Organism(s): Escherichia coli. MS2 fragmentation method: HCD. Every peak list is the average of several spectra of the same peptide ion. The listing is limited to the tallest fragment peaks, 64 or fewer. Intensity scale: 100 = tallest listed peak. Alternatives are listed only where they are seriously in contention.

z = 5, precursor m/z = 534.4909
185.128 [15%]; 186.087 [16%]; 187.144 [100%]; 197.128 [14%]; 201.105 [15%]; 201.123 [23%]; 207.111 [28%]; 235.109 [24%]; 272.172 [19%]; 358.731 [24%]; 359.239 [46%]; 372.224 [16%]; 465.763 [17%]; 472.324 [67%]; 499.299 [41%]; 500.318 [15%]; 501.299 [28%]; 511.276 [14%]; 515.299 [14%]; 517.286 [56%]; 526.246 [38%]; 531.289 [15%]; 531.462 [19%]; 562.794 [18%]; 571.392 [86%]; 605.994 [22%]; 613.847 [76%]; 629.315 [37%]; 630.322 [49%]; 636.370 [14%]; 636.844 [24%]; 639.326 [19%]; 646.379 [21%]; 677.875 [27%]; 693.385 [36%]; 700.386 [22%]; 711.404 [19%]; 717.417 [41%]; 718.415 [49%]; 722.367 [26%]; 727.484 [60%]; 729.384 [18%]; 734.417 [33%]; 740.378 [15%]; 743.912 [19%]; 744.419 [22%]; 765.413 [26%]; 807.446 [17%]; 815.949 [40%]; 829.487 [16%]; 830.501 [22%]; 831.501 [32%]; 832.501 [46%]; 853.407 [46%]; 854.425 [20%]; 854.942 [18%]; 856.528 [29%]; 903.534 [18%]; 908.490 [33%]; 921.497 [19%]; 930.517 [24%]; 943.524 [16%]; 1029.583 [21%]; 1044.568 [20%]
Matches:
* HGVTMLTLGQYLQPSRHHLPVQR - fairly confident
Modified residues: none
Calculated monoisotopic mass: 2667.4180 Da
Explained intensity: 20%
Protein match: Lipoyl synthase (lipA, P60716)
Assigned peaks:
185.128 [15%] ?; 186.087 [16%] ?; 187.144 [100%] ?; 197.128 [14%] ?; 201.105 [15%] ?; 201.123 [23%] ?; 207.111 [28%] ?; 235.109 [24%] ?; 272.172 [19%] ?; 358.731 [24%] ?; 359.239 [46%] ?; 372.224 [16%] ?; 465.763 [17%] ?; 472.324 [67%] ?; 499.299 [41%] y4; 500.318 [15%] ?; 501.299 [28%] ?; 511.276 [14%] ?; 515.299 [14%] ?; 517.286 [56%] ?; 526.246 [38%] b5; 531.289 [15%] ?; 531.462 [19%] ?; 562.794 [18%] ?; 571.392 [86%] ?; 605.994 [22%] y15^3; 613.847 [76%] y10^2; 629.315 [37%] ?; 630.322 [49%] ?; 636.370 [14%] ?; 636.844 [24%] ?; 639.326 [19%] b6; 646.379 [21%] ?; 677.875 [27%] y11^2; 693.385 [36%] ?; 700.386 [22%] ?; 711.404 [19%] ?; 717.417 [41%] ?; 718.415 [49%] ?; 722.367 [26%] b7-H2O; 727.484 [60%] ?; 729.384 [18%] ?; 734.417 [33%] y12^2; 740.378 [15%] b7; 743.912 [19%] ?; 744.419 [22%] ?; 765.413 [26%] ?; 807.446 [17%] ?; 815.949 [40%] y13^2; 829.487 [16%] ?; 830.501 [22%] ?; 831.501 [32%] ?; 832.501 [46%] ?; 853.407 [46%] ?; 854.425 [20%] ?; 854.942 [18%] ?; 856.528 [29%] ?; 903.534 [18%] ?; 908.490 [33%] y15^2; 921.497 [19%] ?; 930.517 [24%] ?; 943.524 [16%] ?; 1029.583 [21%] ?; 1044.568 [20%] ?